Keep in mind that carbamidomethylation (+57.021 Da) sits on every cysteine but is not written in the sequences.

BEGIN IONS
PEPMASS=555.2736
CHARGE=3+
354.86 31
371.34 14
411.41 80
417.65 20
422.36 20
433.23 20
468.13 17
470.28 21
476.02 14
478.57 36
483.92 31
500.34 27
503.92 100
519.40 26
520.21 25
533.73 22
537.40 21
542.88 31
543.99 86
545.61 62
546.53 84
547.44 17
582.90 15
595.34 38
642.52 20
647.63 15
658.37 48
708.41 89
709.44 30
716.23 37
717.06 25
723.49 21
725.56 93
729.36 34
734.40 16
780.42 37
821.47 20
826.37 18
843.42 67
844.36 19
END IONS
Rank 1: HASEVAILNANYM[+15.9949]SK - 0.99
Modified residues: oxidation on M13
Formula: C71H114N20O24S
Theoretical neutral mass: 1662.8036 Da
Precursor error: -2.8 ppm
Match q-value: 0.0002
Order not fixed by the main ion series: H1-A6, N11-Y12, S14-K15
Peak assignments: b10++ = 503.92 | b7 = 708.41 | b8++ = 411.41 | y7 = 843.42 | y5 = 658.37 | b6 = 595.34 | b13++ = 716.23 | y6 = 729.36 | b7++ = 354.86 | b7 M+1 = 709.44 | b8 = 821.47 | y7++ = 422.36 | b12++ = 642.52 | y7 M+1 = 844.36 | y7-NH3 = 826.37

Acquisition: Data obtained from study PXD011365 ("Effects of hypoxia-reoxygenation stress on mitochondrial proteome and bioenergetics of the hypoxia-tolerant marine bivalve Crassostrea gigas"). The sample material stems from Magallana gigas. enzyme=trypsin. Fragment tolerance: 0.5 m/z.